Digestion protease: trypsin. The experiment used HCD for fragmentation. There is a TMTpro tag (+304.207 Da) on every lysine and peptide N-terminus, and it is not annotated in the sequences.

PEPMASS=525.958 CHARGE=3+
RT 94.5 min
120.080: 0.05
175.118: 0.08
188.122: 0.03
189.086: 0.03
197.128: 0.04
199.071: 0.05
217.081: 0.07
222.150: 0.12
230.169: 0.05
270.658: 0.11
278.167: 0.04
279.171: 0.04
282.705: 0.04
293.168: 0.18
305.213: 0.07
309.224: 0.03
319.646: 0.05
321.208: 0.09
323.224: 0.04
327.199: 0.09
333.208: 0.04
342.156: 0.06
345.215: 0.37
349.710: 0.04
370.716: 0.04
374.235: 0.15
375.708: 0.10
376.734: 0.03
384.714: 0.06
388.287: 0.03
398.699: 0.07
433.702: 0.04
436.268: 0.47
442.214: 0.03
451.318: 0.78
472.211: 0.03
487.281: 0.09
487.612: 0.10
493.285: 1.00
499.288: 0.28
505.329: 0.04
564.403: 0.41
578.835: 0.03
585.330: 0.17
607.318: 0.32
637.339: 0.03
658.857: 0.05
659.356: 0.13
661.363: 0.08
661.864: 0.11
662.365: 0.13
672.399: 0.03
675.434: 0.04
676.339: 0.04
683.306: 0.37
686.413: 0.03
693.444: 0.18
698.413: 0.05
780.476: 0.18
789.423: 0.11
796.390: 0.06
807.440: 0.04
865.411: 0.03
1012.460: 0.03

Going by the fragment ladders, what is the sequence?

Precursor neutral mass is 1574.852 Da (m/z 525.958, charge state 3+).

y series from the C-terminal end, starting value H2O + H+ (19.018):
y1 451.318: +432.300 = K(+304.21)
y2 564.403: +113.085 = L/I
y3 693.444: +129.041 = E
y4 780.476: +87.032 = S
From the final y ion to the full peptide (MH+): 795.38 = unidentified residues

b series read N-terminus first; origin at a proton (1.007):
b1 472.211: +471.204 = S(+79.97) with the terminal +304.21
b3 683.306: +211.095 = a gap that fits N + P (order open)
b4 796.390: +113.084 = L/I
b6 1012.460: +216.070 = a gap that fits D + T, or E + S (order open)
What is left from the last b ion to MH+ less water: 545.39 = a gap that fits K(+304.21) + L/I (order open)

Partial sequence: S[Phospho](211.095 Da)LSELK. Mass does not tell L from I, so L stands for either.

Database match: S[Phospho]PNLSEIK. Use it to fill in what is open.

PN weighs 211.096, for the gap of 211.095.
Whole peptide: calculated 1574.857 Da, measured 1574.852.

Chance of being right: 0.99
Peak annotations:
mz,ion
451.32,y1
564.40,y2
683.31,b3
693.44,y3
780.48,y4
585.33,b3-H3PO4
305.21,intact tag
796.39,b4
698.41,b4-H3PO4
675.43,y3-H2O
282.71,y2^2
865.41,b5-H2O
1012.46,b6
472.21,b1